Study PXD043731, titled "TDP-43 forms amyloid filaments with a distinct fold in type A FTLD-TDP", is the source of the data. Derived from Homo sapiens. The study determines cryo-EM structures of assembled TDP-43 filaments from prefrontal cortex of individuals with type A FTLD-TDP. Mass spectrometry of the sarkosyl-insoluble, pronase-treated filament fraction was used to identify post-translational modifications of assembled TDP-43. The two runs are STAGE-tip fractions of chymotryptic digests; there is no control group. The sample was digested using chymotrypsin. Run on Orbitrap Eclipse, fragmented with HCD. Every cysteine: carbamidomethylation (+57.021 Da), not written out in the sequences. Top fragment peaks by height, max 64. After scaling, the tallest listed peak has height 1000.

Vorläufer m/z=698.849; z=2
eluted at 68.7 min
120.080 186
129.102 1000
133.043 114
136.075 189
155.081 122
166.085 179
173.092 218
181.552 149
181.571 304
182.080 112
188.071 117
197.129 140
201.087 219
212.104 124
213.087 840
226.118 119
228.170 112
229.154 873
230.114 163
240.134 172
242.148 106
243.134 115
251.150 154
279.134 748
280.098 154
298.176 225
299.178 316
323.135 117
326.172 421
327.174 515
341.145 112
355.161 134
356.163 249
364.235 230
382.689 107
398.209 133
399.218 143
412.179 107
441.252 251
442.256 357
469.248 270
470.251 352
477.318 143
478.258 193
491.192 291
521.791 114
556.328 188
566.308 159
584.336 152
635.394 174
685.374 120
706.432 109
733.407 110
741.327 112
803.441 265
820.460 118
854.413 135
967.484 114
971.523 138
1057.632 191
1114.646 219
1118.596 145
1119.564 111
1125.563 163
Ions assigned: 280.10 is y2 +CT, 491.19 is y4 +PN, 741.33 is y6 +HL, 854.41 is y7 +I, 967.48 is y8 +I, 1125.56 is y10 +SA, 201.09 is b2 +EA, 341.15 is b4-H2O, 412.18 is b5-H2O, 173.09 is a2, 133.04 is immonium C(cam)
Best hit: EAASAIIHLPNCT, 90%
Modifications: only the fixed ones; Formula: C59H97N17O20S; Intensity explained: 12%; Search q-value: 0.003; Measured neutral mass: 1395.683 Da; Termini: one end was not made by the enzyme